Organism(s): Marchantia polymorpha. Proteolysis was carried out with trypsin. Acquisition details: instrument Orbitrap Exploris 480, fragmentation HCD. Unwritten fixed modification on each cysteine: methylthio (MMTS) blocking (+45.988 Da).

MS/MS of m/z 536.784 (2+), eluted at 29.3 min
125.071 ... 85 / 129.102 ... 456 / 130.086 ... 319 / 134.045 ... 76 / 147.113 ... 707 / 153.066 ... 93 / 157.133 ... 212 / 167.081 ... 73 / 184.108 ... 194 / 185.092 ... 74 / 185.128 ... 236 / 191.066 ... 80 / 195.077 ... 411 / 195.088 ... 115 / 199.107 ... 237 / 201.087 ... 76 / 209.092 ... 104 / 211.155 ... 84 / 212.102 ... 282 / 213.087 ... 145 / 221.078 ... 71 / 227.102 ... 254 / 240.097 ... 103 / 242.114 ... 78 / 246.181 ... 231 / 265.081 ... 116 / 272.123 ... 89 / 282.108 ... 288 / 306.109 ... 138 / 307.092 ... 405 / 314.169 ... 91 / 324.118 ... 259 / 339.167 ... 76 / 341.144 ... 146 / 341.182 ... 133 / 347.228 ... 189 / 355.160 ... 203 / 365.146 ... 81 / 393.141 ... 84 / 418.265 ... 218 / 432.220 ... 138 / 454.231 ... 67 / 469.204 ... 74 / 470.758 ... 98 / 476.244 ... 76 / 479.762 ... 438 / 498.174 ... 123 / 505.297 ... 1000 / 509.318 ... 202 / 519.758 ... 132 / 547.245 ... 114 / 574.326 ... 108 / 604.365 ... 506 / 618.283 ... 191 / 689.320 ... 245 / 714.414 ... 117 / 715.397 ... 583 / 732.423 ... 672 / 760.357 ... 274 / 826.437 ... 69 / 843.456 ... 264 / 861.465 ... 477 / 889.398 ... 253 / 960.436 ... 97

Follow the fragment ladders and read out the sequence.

A neutral mass of 1071.553 Da follows from the precursor at m/z 536.784 with charge 2+.

Here is the y series, read from the C-terminus and starting from water plus a proton (19.018):
y1 147.113: +128.095 = K
y2 246.181: +99.068 = V
y3 347.228: +101.047 = T
y4 418.265: +71.037 = A
y5 505.297: +87.032 = S
y6 604.365: +99.068 = V
y7 732.423: +128.058 = Q
y8 861.465: +129.042 = E
Last y ion to whole peptide (MH+): 211.10 = possibly N + P

We read the b series from the N-terminus, starting from a proton (1.007):
b2 212.102: +211.095 = possibly N + P
b3 341.144: +129.042 = E
b4 469.204: +128.060 = Q

Putting the steps together: {211.095}EQVSATVK. This is not a full sequence.

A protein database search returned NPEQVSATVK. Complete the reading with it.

Gap 211.095 -> NP (211.096)
Peptide mass: 1071.556 Da (calculated).

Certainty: almost certain
Matched peaks:
505.297: y5
147.113: y1
732.423: y7
715.397: y7-NH3
604.365: y6
861.465: y8
129.102: y1-H2O
479.762: y9^2
195.077: b2-NH3
130.086: y1-NH3
212.102: b2
843.456: y8-H2O
324.118: b3-NH3
227.102: PE internal
199.107: PE-CO internal
246.181: y2
418.265: y4
355.160: PEQ internal
184.108: a2
347.228: y3
341.144: b3
714.414: y7-H2O
209.092: PE-H2O internal
470.758: y9-H2O^2
469.204: b4
454.231: PEQV internal